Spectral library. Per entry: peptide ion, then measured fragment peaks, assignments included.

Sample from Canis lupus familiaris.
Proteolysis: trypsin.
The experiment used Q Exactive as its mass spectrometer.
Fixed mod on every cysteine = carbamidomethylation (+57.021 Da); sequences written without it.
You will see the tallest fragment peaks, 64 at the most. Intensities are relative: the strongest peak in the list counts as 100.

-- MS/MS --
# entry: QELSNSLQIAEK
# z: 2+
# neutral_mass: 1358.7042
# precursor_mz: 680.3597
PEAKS
  129.066 / 16
  129.102 / 35 (y1-H2O)
  130.087 / 15 (y1-NH3)
  133.043 / 28
  136.076 / 100
  147.112 / 80 (y1)
  149.044 / 17
  192.102 / 91
  195.077 / 19
  225.043 / 17
  230.113 / 29 (a2)
  237.124 / 58
  239.095 / 28
  246.127 / 26
  258.108 / 51 (b2)
  347.192 / 31 (y3)
  354.169 / 19 (b3-NH3)
  368.200 / 19
  371.195 / 20 (b3)
  407.138 / 18
  460.279 / 35 (y4)
  571.305 / 19 (y5-NH3)
  671.356 / 94 (parent-H2O^2)
  788.450 / 33 (y7)
  819.328 / 25
  820.333 / 31
  902.498 / 31 (y8)
  933.417 / 21
  989.525 / 83 (y9)
  1094.448 / 70
  1102.606 / 68 (y10)
Match probability: 99%

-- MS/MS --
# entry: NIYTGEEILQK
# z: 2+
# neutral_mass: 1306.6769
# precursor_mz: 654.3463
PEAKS
  130.086 / 5 (y1-NH3)
  134.511 / 4
  136.075 / 9 (Imm-Y)
  147.113 / 5 (y1)
  155.117 / 16
  183.112 / 8
  197.411 / 4
  200.140 / 100 (a2)
  206.102 / 5
  224.834 / 5
  228.134 / 26 (b2)
  275.171 / 5 (y2)
  388.259 / 6 (y3)
  816.449 / 15 (y7)
  917.496 / 19 (y8)
  1080.558 / 37 (y9)
Match probability: 99%